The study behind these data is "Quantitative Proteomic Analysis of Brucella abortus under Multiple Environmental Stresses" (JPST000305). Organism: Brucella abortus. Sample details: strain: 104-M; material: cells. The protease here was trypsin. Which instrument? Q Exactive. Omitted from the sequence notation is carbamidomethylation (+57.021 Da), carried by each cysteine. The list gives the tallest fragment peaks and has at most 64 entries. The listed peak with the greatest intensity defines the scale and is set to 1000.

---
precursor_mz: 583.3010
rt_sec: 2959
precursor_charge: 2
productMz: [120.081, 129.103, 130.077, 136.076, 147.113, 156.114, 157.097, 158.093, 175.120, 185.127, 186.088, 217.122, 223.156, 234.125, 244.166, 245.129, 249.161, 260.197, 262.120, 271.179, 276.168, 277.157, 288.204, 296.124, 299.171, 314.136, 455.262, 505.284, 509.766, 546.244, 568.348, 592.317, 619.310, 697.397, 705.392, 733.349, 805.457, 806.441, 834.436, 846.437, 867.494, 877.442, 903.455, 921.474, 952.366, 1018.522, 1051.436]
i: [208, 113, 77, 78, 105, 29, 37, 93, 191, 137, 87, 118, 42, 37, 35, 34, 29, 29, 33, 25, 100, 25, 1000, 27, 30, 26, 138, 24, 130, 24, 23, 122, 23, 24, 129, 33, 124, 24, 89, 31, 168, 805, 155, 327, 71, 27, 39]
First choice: FPSELSGGMIK 99%
Elemental formula: C52H84N12O16S | Error: +2.2 ppm | Share of listed intensity explained: 29% | Protein match: ABC transporter, ATP-binding protein (BruAb1_1025, Q57DA9) | Position in protein: 157-167 | Order not shown by the fragments: G7-M9
Identified fragments: y1 (147.113); y2 (260.197); y5 (505.284); y6 (592.317); y7 (705.392); y8 (834.436); y9 (921.474); y10 (1018.522); y10(2+) (509.766); b2 (245.129); y1-18 (129.103); y9-18 (903.455); int. PSE-18 (296.124); int. PSE (314.136); immonium F (120.081)